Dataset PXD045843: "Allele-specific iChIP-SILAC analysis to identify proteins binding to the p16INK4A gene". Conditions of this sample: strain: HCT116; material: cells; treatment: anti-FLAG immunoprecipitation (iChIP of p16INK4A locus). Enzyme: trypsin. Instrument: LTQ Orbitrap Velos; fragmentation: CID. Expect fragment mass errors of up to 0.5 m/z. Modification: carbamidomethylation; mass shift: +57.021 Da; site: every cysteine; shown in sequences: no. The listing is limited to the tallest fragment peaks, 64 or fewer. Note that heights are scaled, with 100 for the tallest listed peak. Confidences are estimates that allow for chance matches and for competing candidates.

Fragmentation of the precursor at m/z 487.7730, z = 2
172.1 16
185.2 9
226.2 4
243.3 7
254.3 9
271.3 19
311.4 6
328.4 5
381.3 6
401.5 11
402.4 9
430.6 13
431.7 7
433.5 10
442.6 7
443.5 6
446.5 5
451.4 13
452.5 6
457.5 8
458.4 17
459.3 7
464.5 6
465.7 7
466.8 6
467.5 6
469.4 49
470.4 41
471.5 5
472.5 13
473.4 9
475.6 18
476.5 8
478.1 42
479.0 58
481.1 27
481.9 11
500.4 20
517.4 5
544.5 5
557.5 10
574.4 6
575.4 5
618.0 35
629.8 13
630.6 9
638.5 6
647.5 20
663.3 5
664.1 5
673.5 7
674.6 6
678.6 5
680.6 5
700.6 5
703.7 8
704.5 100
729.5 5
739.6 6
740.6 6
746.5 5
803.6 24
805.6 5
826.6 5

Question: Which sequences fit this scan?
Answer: GNVGFVFTK(+6) - 0.99

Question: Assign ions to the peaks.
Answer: {"704.5": "y(6)", "479.0": "prec-H2O++", "803.6": "y(7)", "647.5": "y(5)", "500.4": "y(4)", "271.3": "b(3)", "172.1": "b(2)", "401.5": "y(3)", "557.5": "b(6)-NH3", "254.3": "y(2)", "243.3": "a(3)", "574.4": "b(6)", "805.6": "b(8)-NH3", "328.4": "b(4)"}

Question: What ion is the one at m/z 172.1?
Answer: m/z 172.1, ion b(2), the first 2 residues (GN), charge 1+.